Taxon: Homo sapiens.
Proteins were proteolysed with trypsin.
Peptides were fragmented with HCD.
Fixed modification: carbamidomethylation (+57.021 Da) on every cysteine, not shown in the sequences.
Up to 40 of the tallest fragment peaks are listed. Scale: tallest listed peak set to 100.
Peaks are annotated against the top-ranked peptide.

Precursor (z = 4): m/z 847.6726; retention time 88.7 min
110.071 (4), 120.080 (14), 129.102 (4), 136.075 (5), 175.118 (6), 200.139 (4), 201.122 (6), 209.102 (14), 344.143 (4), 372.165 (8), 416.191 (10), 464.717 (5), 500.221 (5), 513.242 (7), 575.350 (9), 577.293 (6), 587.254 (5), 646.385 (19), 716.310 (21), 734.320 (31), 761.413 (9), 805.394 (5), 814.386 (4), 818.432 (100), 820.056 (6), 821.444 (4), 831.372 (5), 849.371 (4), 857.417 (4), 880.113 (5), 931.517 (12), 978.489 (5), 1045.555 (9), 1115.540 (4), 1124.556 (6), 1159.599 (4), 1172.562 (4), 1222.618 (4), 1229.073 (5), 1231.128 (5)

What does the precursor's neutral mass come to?
Taking the proton mass 1.00728 off the m/z and then multiplying by 4 gives 3386.661 Da.

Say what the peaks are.
175.118 → y1+
575.350 → y5+
646.385 → y6+
761.413 → y7+
818.432 → y8+
931.517 → y9+
1045.555 → y10+
1159.599 → y11+
209.102 → b2+
372.165 → b3+
500.221 → b4+
587.254 → b5+
734.320 → b6+
831.372 → b7+
416.191 → b7++
464.717 → b8++
513.242 → b9++
1124.556 → b10+
978.489 → b17++
1229.073 → b21++
857.417 → b22+++
716.310 → b6-H2O+
201.122 → SL internal
577.293 → PPPVAD internal
110.071 → imm. H
120.080 → imm. F
136.075 → imm. Y

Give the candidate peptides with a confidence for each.
AHYQSFPPPVADFIKQECLNNIGDASSLIR
Match confidence: almost certain

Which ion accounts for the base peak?
The identity of the m/z 818.432 peak is y8+: the last 8 residues (GDASSLIR), charge 1+.

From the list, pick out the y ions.
y1, y5, y6, y7, y8, y9, y10 and y11.

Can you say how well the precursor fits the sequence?
The calculated m/z equals 847.6752; accordingly, the error equals -3.1 ppm.